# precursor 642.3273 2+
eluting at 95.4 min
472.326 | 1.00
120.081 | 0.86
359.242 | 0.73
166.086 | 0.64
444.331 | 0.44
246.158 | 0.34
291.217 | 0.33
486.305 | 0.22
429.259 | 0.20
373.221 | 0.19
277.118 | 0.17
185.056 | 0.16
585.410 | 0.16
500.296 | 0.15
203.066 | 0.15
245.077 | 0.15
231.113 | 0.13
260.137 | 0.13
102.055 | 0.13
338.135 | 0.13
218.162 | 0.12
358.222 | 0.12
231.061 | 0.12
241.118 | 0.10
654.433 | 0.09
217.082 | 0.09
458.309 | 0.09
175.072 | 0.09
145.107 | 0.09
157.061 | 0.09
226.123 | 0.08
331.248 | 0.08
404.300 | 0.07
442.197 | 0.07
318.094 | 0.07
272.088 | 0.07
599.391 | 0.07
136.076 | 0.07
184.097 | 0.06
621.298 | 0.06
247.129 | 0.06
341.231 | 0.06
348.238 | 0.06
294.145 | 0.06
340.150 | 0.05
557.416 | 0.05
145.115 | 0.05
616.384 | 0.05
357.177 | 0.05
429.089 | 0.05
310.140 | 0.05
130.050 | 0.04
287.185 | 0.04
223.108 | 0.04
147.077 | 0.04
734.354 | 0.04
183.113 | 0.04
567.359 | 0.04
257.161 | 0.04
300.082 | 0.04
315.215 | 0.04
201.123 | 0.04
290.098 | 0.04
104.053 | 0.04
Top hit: [iTRAQ4plex]-TLLLSSDDEF, probability 0.95
Formula: C54[13C]3H90N11[15N]O21; Calculated mass: 1282.6414 Da; Precursor mass error: -1.1 ppm; Matched intensity: 66%; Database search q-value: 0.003; From protein: Transmembrane protein 184B (TMEM184B, Q9Y519); Protein positions: 398-407
Labelled peaks: 472.326 is b3 | 120.081 is immonium F | 359.242 is b2 | 166.086 is y1 | 444.331 is a3 | 246.158 is b1 | 277.118 is y2-H2O | 185.056 is internal SD-H2O | 585.410 is b4 | 203.066 is internal SD | 245.077 is internal DE | 102.055 is immonium E | 218.162 is a1 | 231.061 is internal DD | 654.433 is b5-H2O | 217.082 is internal DE-CO | 175.072 is internal SS | 157.061 is internal SS-H2O | 331.248 is a2 | 318.094 is internal SDD | 272.088 is internal SSD-H2O | 341.231 is b2-H2O | 557.416 is a4 | 147.077 is internal SS-CO | 183.113 is internal LS-H2O | 300.082 is internal SDD-H2O | 201.123 is internal LS | 290.098 is internal SSD

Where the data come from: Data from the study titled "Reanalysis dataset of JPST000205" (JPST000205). This one is from Homo sapiens. Conditions of this sample: strain: HCT116; material: cells; health: colorectal cancer; itraq mix: metastatic clone (116, 117) vs non-metastatic parent clone (114, 115). Cleavage enzyme: trypsin. The instrument used was LTQ Orbitrap Velos.